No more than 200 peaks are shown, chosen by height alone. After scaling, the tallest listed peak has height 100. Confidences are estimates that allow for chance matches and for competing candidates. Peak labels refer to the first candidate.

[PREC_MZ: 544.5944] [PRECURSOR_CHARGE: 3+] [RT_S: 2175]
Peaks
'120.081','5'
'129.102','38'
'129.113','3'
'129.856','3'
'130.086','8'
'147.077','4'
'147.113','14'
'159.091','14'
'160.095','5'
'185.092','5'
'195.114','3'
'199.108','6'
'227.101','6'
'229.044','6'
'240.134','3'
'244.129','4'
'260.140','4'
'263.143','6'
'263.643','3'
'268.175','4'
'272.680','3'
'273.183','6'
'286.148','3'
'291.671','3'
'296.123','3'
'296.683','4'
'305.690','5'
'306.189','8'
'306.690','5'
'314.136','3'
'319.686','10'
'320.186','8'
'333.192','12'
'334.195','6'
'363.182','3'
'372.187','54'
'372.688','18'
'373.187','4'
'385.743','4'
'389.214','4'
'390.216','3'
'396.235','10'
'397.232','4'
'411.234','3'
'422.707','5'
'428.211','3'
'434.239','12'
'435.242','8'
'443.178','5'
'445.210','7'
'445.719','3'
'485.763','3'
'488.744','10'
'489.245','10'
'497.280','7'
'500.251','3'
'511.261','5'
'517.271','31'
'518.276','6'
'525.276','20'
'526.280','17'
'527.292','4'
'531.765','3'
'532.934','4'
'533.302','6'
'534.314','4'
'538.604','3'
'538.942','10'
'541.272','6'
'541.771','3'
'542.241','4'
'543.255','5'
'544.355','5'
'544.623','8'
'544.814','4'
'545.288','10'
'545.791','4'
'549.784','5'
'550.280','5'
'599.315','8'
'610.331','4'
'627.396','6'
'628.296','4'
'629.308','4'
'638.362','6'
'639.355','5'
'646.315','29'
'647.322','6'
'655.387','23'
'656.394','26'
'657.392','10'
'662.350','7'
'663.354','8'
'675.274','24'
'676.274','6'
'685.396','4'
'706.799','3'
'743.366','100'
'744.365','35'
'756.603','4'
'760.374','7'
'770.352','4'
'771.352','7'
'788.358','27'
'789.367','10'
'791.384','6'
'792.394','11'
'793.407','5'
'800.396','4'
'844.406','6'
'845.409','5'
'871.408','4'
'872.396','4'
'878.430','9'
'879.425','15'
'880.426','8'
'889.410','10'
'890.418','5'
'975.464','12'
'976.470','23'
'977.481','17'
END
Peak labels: [(389.21, "y3+ +RVD"), (195.11, "y3++"), (517.27, "y4+ +Q"), (646.32, "y5+ +E"), (743.37, "y6+ +P"), (372.19, "y6++"), (844.41, "y7+ +T"), (422.71, "y7++"), (260.14, "b2+ +KM"), (675.27, "b6+"), (788.36, "b7+ +L"), (889.41, "b8+ +T"), (445.21, "b8++"), (500.25, "y4-NH3+"), (628.30, "y5-H2O+"), (363.18, "y6-H2O++"), (770.35, "b7-H2O+"), (871.41, "b8-H2O+"), (872.40, "b8-NH3+"), (511.26, "internal-PEQR"), (610.33, "internal-PEQRV"), (129.11, "imm(R)"), (372.69, "y6++ isotope"), (373.19, "y6++ 2nd isotope"), (518.28, "y4+ isotope"), (647.32, "y5+ isotope"), (676.27, "b6+ isotope"), (744.37, "y6+ isotope"), (789.37, "b7+ isotope"), (845.41, "y7+ isotope"), (890.42, "b8+ isotope")]
Best hit: KMNEDGLTPEQRVD
Chance of being right: 0.99
Mods: none | Molecular formula: C66H110N20O26S | Monoisotopic mass: 1630.7621 Da | Error: -0.4 ppm | Explained intensity: 39% | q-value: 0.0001 | Protein match: Visinin-like protein 1 (VSNL1, P62760) | Protein positions: 139-152 | Taxon: Homo sapiens | Observed mass: 1630.761 Da | Order not fixed by the main ion series: K1-M2, N3-G6, R12-D14
Probable co-eluting peptide: KRELQPSEEVTWK (3+, m/z 543.96): y1+ 147.11, y2+ 333.19, y3+ 434.24, y4+ 533.30, b5+ 655.39, y5+ 662.35

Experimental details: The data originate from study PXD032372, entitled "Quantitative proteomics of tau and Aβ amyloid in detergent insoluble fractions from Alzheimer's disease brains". The analysed material came from Homo sapiens. Recorded for this sample: material: frontal cortex; clinical group: Alzheimer's disease. Enzymatic digestion was performed using Lys-N. Instrument = Orbitrap Eclipse; fragmentation = HCD.